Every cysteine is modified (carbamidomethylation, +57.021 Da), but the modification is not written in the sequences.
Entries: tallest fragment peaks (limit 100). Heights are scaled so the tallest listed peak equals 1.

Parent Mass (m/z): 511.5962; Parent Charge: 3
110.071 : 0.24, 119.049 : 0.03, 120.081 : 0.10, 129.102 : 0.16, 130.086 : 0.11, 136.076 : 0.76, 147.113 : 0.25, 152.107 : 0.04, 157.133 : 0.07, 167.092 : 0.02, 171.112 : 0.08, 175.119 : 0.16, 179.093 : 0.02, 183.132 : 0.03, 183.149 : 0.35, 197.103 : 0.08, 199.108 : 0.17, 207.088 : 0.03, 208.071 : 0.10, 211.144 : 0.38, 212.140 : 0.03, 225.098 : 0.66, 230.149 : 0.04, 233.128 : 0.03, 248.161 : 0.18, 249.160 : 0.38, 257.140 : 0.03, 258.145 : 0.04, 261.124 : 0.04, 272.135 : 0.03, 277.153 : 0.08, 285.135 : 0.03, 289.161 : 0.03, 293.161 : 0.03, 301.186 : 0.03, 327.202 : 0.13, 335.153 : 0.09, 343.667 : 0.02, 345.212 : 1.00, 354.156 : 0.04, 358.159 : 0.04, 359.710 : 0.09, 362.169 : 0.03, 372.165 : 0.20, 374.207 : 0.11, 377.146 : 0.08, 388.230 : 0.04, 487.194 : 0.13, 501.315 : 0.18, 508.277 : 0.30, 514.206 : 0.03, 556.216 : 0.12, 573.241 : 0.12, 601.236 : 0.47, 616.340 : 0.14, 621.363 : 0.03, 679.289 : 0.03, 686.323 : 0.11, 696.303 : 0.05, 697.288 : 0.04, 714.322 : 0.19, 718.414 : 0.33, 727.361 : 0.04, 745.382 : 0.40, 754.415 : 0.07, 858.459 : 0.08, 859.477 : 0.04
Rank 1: SHFDNLTPLYPTK
Assignment confidence: 99%
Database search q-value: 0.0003 | Neutral mass: 1531.767 Da | Stretches of unproven order: S1-H2
Ions assigned: 147.113 -> y1, 248.161 -> y2, 345.212 -> y3, 508.277 -> y4, 621.363 -> y5, 718.414 -> y6, 359.710 -> y6 2+, 225.098 -> b2, 372.165 -> b3, 487.194 -> b4, 601.236 -> b5, 714.322 -> b6, 129.102 -> y1-H2O, 130.086 -> y1-NH3, 230.149 -> y2-H2O, 327.202 -> y3-H2O, 207.088 -> b2-H2O, 354.156 -> b3-H2O, 696.303 -> b6-H2O, 697.288 -> b6-NH3, 197.103 -> a2, 573.241 -> a5, 686.323 -> a6, 171.112 -> int TP-CO, 183.149 -> int PL-CO, 199.108 -> int TP, 211.144 -> int PL, 233.128 -> int YP-CO, 249.160 -> int LY-CO, 257.140 -> int HF-CO, 261.124 -> int YP, 277.153 -> int LY, 285.135 -> int HF, 362.169 -> int YPT, 374.207 -> int PLY, 377.146 -> int FDN, 514.206 -> int HFDN, 110.071 -> immonium H, 120.081 -> immonium F, 136.076 -> immonium Y

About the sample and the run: Organism of origin: Hyphomicrobium sp. MC8b. Conditions of this sample: strain: MC8b; material: cells; medium: mineral minimal medium; time: exponential phase; genome: PRJEB40967. The enzyme used for digestion was trypsin. The instrument in this experiment was Q Exactive HF.